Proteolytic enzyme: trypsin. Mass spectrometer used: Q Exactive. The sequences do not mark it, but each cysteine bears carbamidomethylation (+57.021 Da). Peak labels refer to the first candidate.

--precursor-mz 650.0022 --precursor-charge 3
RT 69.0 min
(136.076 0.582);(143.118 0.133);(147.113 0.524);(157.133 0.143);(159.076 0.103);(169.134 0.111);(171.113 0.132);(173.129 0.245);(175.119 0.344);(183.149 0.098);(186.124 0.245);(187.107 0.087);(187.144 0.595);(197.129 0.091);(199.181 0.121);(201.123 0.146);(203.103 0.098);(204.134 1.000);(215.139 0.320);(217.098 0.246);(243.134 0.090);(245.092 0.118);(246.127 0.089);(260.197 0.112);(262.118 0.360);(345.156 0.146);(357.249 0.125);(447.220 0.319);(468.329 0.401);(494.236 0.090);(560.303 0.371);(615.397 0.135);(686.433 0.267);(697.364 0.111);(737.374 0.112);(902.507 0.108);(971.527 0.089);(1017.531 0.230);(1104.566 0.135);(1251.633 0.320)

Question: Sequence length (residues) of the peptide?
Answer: Its length is 18 residues.

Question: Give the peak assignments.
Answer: 147.113 is y1+, 186.124 is y2-H2O+, 187.107 is y2-NH3+, 204.134 is y2+, 447.220 is y5+, 468.329 is b4+, 560.303 is y6+, 615.397 is b5+, 686.433 is b6+, 697.364 is y7+, 902.507 is b8+, 1017.531 is b9+, 1104.566 is b10+, 1251.633 is b11+

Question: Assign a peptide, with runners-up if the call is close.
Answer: RLVVFATDDSFHIAGDGK
Confidence: 99%
Close rivals: n/a

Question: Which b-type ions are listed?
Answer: b4, b5, b6, b8, b9, b10 and b11.

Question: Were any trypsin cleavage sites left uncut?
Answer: Missed cleavage count: 1; located after R1.

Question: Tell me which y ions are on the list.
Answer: y1, y2, y5, y6 and y7.

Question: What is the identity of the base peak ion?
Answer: The peak at m/z 204.134 is y2+: the last 2 residues (GK), charge 1+.